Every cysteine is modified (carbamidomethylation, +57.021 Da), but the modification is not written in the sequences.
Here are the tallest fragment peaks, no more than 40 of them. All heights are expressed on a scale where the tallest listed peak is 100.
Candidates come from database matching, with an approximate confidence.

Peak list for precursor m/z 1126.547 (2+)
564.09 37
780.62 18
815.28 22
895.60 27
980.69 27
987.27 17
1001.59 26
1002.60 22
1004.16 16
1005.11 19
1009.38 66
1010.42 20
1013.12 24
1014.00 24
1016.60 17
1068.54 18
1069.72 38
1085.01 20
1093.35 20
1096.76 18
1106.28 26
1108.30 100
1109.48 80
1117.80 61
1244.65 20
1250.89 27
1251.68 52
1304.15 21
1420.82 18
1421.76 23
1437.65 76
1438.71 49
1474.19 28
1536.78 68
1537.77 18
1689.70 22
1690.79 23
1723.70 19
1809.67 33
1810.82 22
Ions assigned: 564.09 is y6+, 780.62 is y8+, 895.60 is y9+, 1009.38 is y10+, 1251.68 is y12+, 1437.65 is y14+, 1536.78 is y15+, 1809.67 is y18+, 1013.12 is y20++, 1069.72 is y21++, 815.28 is b8+, 1001.59 is b10+, 1004.16 is y20-H2O++, 1117.80 is prec-H2O++, 1010.42 is y10+ M+1, 1438.71 is y14+ M+1, 1537.77 is y15+ M+1, 1810.82 is y18+ M+1
Peptide matches: {"NISKSGEVSVELNDTDSSAATK": "99%"}
Modifications: none; Molecular formula: C91H154N26O40; Calculated monoisotopic mass: 2251.0816 Da; Share of listed intensity explained: 53%; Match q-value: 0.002; Protein: Outer surface protein A (ospA, P0CL66); Location: 190-211; Taxon: Borreliella burgdorferi; Residues the ladder does not order: S3-K4, S5-E7, S9-V10, E11-L12, T15-D16, S17-K22

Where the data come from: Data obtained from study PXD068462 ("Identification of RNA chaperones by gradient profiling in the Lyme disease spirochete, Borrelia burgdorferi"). Sample organism: Borreliella burgdorferi. The sample: run type: fraction series; strain: B31-5A4; material: cell lysate; medium: BSK-II medium; extract: glycerol gradient 10-40% fraction; fraction: fraction 4. Enzymatic digestion was performed using trypsin. These are CID spectra acquired on LTQ Orbitrap Velos. Fragments were measured at unit resolution, so match them within 0.5 m/z.